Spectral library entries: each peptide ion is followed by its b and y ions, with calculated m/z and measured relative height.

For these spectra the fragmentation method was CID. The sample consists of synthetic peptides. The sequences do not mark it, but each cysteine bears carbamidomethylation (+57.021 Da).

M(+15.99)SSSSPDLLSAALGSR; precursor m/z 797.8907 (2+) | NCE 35
1099.611 ... 100 y(11), 661.363 ... 52 y(7), 774.447 ... 25 y(8), 1186.643 ... 22 y(12), 503.294 ... 19 y(5),
432.257 ... 17 y(4), 1273.675 ... 16 y(13), 319.172 ... 15 y(3), 574.331 ... 14 y(6), 1092.488 ... 12 b(11),
934.419 ... 12 b(9), 887.531 ... 10 y(9), 1276.609 ... 9 b(13), 1360.707 ... 8 y(14), 496.171 ... 7 b(5),
235.075 ... 6 b(2), 1163.525 ... 6 b(12), 550.309 ... 6 y(11)++, 680.857 ... 5 y(14)++, 708.250 ... 4 b(7),
322.107 ... 4 b(3), 1002.558 ... 4 y(10), 1021.451 ... 4 b(10), 821.335 ... 3 b(8), 409.139 ... 3 b(4),
1333.630 ... 2 b(14), 262.151 ... 2 y(2), 1420.662 ... 2 b(15), 724.373 ... 1 y(15)++, 444.269 ... 1 y(9)++,
593.825 ... 1 y(12)++, 637.341 ... 1 y(13)++, 1447.739 ... 1 y(15)

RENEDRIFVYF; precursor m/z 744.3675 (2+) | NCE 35
644.263 ... 100 b(5), 844.472 ... 94 y(6), 661.828 ... 75 b(10)++, 959.499 ... 39 y(7), 580.296 ... 33 b(9)++,
529.237 ... 29 b(4), 530.762 ... 23 b(8)++, 400.686 ... 19 b(6)++, 329.150 ... 11 y(2), 688.370 ... 10 y(5),
1202.584 ... 9 y(9), 1331.627 ... 6 y(10), 457.228 ... 6 b(7)++, 1088.541 ... 5 y(8), 286.151 ... 4 b(2),
800.365 ... 4 b(6), 666.317 ... 3 y(10)++, 544.774 ... 3 y(8)++, 575.286 ... 3 y(4), 913.449 ... 2 b(7),
601.796 ... 2 y(9)++, 1159.585 ... 2 b(9), 428.218 ... 2 y(3), 480.253 ... 2 y(7)++, 1322.649 ... 2 b(10),
1060.517 ... 1 b(8)

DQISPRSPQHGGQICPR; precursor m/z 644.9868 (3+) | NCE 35
845.434 ... 100 y(15)++, 788.892 ... 95 y(14)++, 745.376 ... 61 y(13)++, 787.388 ... 55 y(7), 462.727 ... 35 y(8)++,
1009.506 ... 31 b(9), 602.297 ... 27 b(11)++, 244.093 ... 25 b(2), 730.366 ... 19 y(6), 573.786 ... 13 b(10)++,
924.447 ... 11 y(8), 526.756 ... 11 y(9)++, 694.837 ... 9 b(13)++, 357.177 ... 8 b(3), 545.286 ... 8 y(4),
630.808 ... 8 b(12)++, 831.394 ... 7 b(15)++, 444.209 ... 7 b(4), 618.799 ... 7 y(11)++, 432.202 ... 7 y(3),
696.849 ... 5 y(12)++, 697.363 ... 5 b(6), 575.283 ... 5 y(10)++, 673.345 ... 5 y(5), 784.395 ... 3 b(7),
272.172 ... 2 y(2), 751.379 ... 2 b(14)++, 505.257 ... 2 b(9)++, 541.262 ... 2 b(5), 441.227 ... 1 b(8)++,
337.176 ... 1 y(5)++, 1149.558 ... 1 y(10), 1052.505 ... 1 y(9), 1146.565 ... 1 b(10), 881.448 ... 1 b(8),
394.198 ... 1 y(7)++, 1236.590 ... 1 y(11), 273.147 ... 1 y(4)++, 879.921 ... 1 b(16)++, 909.463 ... 1 y(16)++,
365.687 ... 1 y(6)++, 349.185 ... 1 b(6)++

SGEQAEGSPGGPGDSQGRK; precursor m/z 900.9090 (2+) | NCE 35
1055.523 ... 100 y(11), 575.326 ... 46 y(5), 1199.576 ... 45 y(13), 844.427 ... 18 y(8), 1226.492 ... 17 b(14),
1328.619 ... 13 y(14), 1142.555 ... 13 y(12), 746.295 ... 11 b(8), 764.361 ... 11 y(16)++, 958.470 ... 10 y(10),
700.332 ... 7 y(15)++, 1399.656 ... 6 y(15), 828.882 ... 6 y(17)++, 602.242 ... 6 b(6), 747.374 ... 5 y(7),
664.813 ... 4 y(14)++, 827.856 ... 4 b(18)++, 957.391 ... 3 b(11), 473.199 ... 3 b(5), 528.265 ... 3 y(11)++,
360.235 ... 3 y(3), 690.353 ... 3 y(6), 600.292 ... 3 y(13)++, 402.162 ... 2 b(4), 857.393 ... 2 y(18)++,
659.263 ... 2 b(7), 488.294 ... 2 y(4), 843.348 ... 1 b(9), 1441.583 ... 1 b(16), 274.103 ... 1 b(3),
1054.444 ... 1 b(12), 571.781 ... 1 y(12)++, 1654.705 ... 1 b(18), 479.739 ... 1 y(10)++, 1313.524 ... 1 b(15),
1111.465 ... 1 b(13), 303.214 ... 1 y(2), 1498.604 ... 1 b(17), 1527.715 ... 1 y(16), 451.228 ... 1 y(9)++,
901.449 ... 1 y(9)

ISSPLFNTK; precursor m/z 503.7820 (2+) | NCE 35
806.441 ... 100 y(7), 403.724 ... 83 y(7)++, 719.409 ... 82 y(6), 201.123 ... 32 b(2), 893.473 ... 22 y(8),
360.208 ... 14 y(6)++, 288.155 ... 9 b(3), 509.272 ... 8 y(4), 622.356 ... 6 y(5), 248.160 ... 5 y(2),
645.361 ... 5 b(6), 362.203 ... 5 y(3), 759.404 ... 4 b(7), 447.240 ... 4 y(8)++, 860.451 ... 4 b(8),
385.208 ... 3 b(4), 311.682 ... 1 y(5)++, 147.113 ... 1 y(1), 255.140 ... 1 y(4)++, 498.292 ... 1 b(5)

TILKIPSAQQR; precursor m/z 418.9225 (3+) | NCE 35
520.814 ... 100 y(9)++, 215.139 ... 10 b(2), 686.358 ... 3 y(6), 464.272 ... 2 y(8)++, 577.356 ... 2 y(10)++,
400.225 ... 1 y(7)++, 343.683 ... 1 y(6)++, 431.236 ... 1 y(3), 216.122 ... 1 y(3)++, 412.766 ... 1 b(8)++,
799.442 ... 1 y(7), 502.273 ... 1 y(4), 569.402 ... 1 b(5), 328.223 ... 1 b(3), 589.305 ... 1 y(5),
303.178 ... 1 y(2), 333.731 ... 1 b(6)++, 377.247 ... 1 b(7)++, 251.640 ... 1 y(4)++, 175.119 ... 1 y(1),
476.795 ... 1 b(9)++, 753.487 ... 1 b(7), 456.318 ... 1 b(4), 824.524 ... 1 b(8), 285.205 ... 1 b(5)++,
152.092 ... 1 y(2)++, 666.455 ... 1 b(6), 295.156 ... 1 y(5)++

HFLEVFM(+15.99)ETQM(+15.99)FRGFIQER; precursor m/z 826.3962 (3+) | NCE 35
1097.027 ... 100 y(17)++, 1170.561 ... 37 y(18)++, 1040.485 ... 30 y(16)++, 285.135 ... 20 b(2), 975.964 ... 16 y(15)++,
773.398 ... 16 b(6), 713.312 ... 15 b(11)++, 714.856 ... 14 y(11)++, 626.330 ... 13 b(5), 749.394 ... 12 y(6),
779.378 ... 11 y(12)++, 920.433 ... 10 b(7), 786.847 ... 9 b(12)++, 600.303 ... 9 y(9)++, 527.261 ... 7 b(4),
1152.035 ... 6 b(18)++, 1049.476 ... 6 b(8), 398.219 ... 5 b(3), 692.373 ... 5 y(5), 664.332 ... 5 y(10)++,
1023.484 ... 5 b(16)++, 905.495 ... 5 y(7), 545.304 ... 5 y(4), 1052.564 ... 4 y(8), 432.220 ... 4 y(3),
453.251 ... 3 y(7)++, 1150.524 ... 3 b(9), 1278.582 ... 3 b(10), 852.895 ... 3 y(13)++, 525.242 ... 3 b(8)++,
1199.599 ... 3 y(9), 304.162 ... 3 y(2), 375.201 ... 2 y(6)++, 893.408 ... 2 b(14)++, 1428.705 ... 1 y(11),
1425.618 ... 1 b(11), 1327.658 ... 1 y(10), 387.203 ... 1 b(6)++, 1572.686 ... 1 b(12), 273.156 ... 1 y(4)++,
264.134 ... 1 b(4)++

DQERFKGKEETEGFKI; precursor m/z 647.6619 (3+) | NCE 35
841.394 ... 100 b(14)++, 905.442 ... 17 b(15)++, 739.350 ... 14 b(12)++, 767.860 ... 9 b(13)++, 804.400 ... 8 b(6),
624.304 ... 6 b(10)++, 495.262 ... 6 b(8)++, 823.420 ... 6 y(7), 569.293 ... 5 y(10)++, 784.925 ... 5 y(13)++,
952.462 ... 4 y(8), 849.446 ... 4 y(14)++, 559.783 ... 4 b(9)++, 633.340 ... 4 y(11)++, 464.287 ... 3 y(4),
694.377 ... 3 y(6), 260.197 ... 3 y(2), 676.305 ... 3 b(5), 529.237 ... 2 b(4), 861.421 ... 2 b(7),
674.828 ... 2 b(11)++, 593.329 ... 1 y(5), 244.093 ... 1 b(2), 373.135 ... 1 b(3), 540.782 ... 1 y(9)++,
989.516 ... 1 b(8), 407.265 ... 1 y(3), 1137.579 ... 1 y(10), 431.214 ... 1 b(7)++, 402.704 ... 1 b(6)++,
1118.559 ... 1 b(9), 913.476 ... 1 y(15)++, 1080.557 ... 1 y(9), 1247.601 ... 1 b(10), 297.168 ... 1 y(5)++,
338.656 ... 1 b(5)++, 412.213 ... 1 y(7)++, 1477.692 ... 1 b(12), 204.136 ... 1 y(3)++, 1265.674 ... 1 y(11),
265.122 ... 1 b(4)++, 1348.649 ... 1 b(11), 1568.843 ... 1 y(13), 1681.782 ... 1 b(14)

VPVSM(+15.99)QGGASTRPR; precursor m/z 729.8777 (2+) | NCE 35
715.344 ... 100 b(7), 272.172 ... 89 y(2), 680.344 ... 88 y(13)++, 1187.584 ... 65 b(12), 616.353 ... 61 y(5),
658.323 ... 49 b(6), 801.433 ... 46 y(8), 631.817 ... 45 y(12)++, 929.491 ... 42 y(9), 529.320 ... 37 y(4),
582.283 ... 31 y(11)++, 530.264 ... 30 b(5), 594.296 ... 25 b(12)++, 428.273 ... 21 y(3), 687.390 ... 19 y(6),
296.197 ... 16 b(3), 744.411 ... 16 y(7), 383.229 ... 15 b(4), 1031.483 ... 8 b(11), 1359.680 ... 6 y(13),
1284.636 ... 5 b(13), 930.435 ... 4 b(10), 465.249 ... 4 y(9)++, 772.366 ... 2 b(8)

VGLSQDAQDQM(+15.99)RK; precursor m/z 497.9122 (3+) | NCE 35
696.830 ... 100 y(12)++, 668.320 ... 56 y(11)++, 611.778 ... 51 y(10)++, 568.262 ... 14 y(9)++, 446.719 ... 8 y(7)++,
270.181 ... 3 b(3), 157.097 ... 2 b(2), 504.232 ... 2 y(8)++, 289.658 ... 2 y(4)++, 600.299 ... 1 b(6),
578.308 ... 1 y(4), 357.213 ... 1 b(4), 485.272 ... 1 b(5), 411.200 ... 1 y(6)++, 347.171 ... 1 y(5)++,
914.421 ... 1 b(9), 450.249 ... 1 y(3), 673.312 ... 1 b(12)++, 693.335 ... 1 y(5), 671.336 ... 1 b(7),
892.431 ... 1 y(7), 799.394 ... 1 b(8), 303.214 ... 1 y(2)

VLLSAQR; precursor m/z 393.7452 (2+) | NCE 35
574.331 ... 100 y(5), 213.160 ... 43 b(2), 461.247 ... 25 y(4), 326.244 ... 13 b(3), 374.215 ... 6 y(3),
287.669 ... 5 y(5)++, 413.276 ... 3 b(4), 687.415 ... 2 y(6), 303.178 ... 2 y(2), 344.211 ... 2 y(6)++,
484.313 ... 1 b(5), 612.372 ... 1 b(6), 175.119 ... 1 y(1)

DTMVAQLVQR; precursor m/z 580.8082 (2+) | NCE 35
523.295 ... 100 y(9)++, 714.426 ... 73 y(6), 472.771 ... 43 y(8)++, 643.389 ... 41 y(5), 447.191 ... 39 b(4),
303.178 ... 32 y(2), 402.246 ... 30 y(3), 858.439 ... 29 b(8), 515.330 ... 29 y(4), 813.494 ... 26 y(7),
986.498 ... 24 b(9), 518.228 ... 23 b(5), 759.371 ... 22 b(7), 348.122 ... 20 b(3), 175.119 ... 18 y(1),
646.286 ... 14 b(6), 944.535 ... 8 y(8), 217.082 ... 7 b(2), 1045.582 ... 5 y(9), 407.251 ... 3 y(7)++,
322.198 ... 3 y(5)++

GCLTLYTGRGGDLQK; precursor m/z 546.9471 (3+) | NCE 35
711.391 ... 100 y(13)++, 654.849 ... 86 y(12)++, 604.325 ... 21 y(11)++, 218.059 ... 13 b(2), 331.143 ... 8 b(3),
466.251 ... 7 y(9)++, 415.728 ... 4 y(8)++, 432.191 ... 4 b(4), 388.255 ... 3 y(3), 626.293 ... 3 b(12)++,
708.339 ... 2 b(6), 617.325 ... 2 y(6), 511.758 ... 2 b(9)++, 746.864 ... 1 b(14)++, 503.282 ... 1 y(4),
809.386 ... 1 b(7), 387.217 ... 1 y(7)++, 540.269 ... 1 b(10)++, 682.835 ... 1 b(13)++, 866.408 ... 1 b(8),
791.406 ... 1 y(14)++, 568.779 ... 1 b(11)++, 275.171 ... 1 y(2), 830.448 ... 1 y(8), 560.304 ... 1 y(5),
931.496 ... 1 y(9), 773.426 ... 1 y(7), 252.145 ... 1 y(4)++, 309.166 ... 1 y(6)++, 547.783 ... 1 y(10)++

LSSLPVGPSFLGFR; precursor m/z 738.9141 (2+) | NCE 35
1076.589 ... 100 y(10), 880.468 ... 36 y(8), 823.446 ... 22 y(7), 379.209 ... 6 y(3), 401.239 ... 6 b(4),
979.536 ... 6 y(9), 597.361 ... 5 b(6), 492.293 ... 4 y(4), 639.361 ... 4 y(5), 654.382 ... 4 b(7),
288.155 ... 3 b(3), 638.856 ... 2 y(12)++, 1098.619 ... 2 b(11), 985.535 ... 1 b(10), 1276.705 ... 1 y(12),
1302.709 ... 1 b(13), 538.798 ... 1 y(10)++, 1189.673 ... 1 y(11), 322.187 ... 1 y(2), 498.292 ... 1 b(5),
726.393 ... 1 y(6), 838.467 ... 1 b(9), 1155.641 ... 1 b(12), 440.737 ... 1 y(8)++, 412.227 ... 1 y(7)++,
490.272 ... 1 y(9)++, 1363.737 ... 1 y(13), 751.435 ... 1 b(8)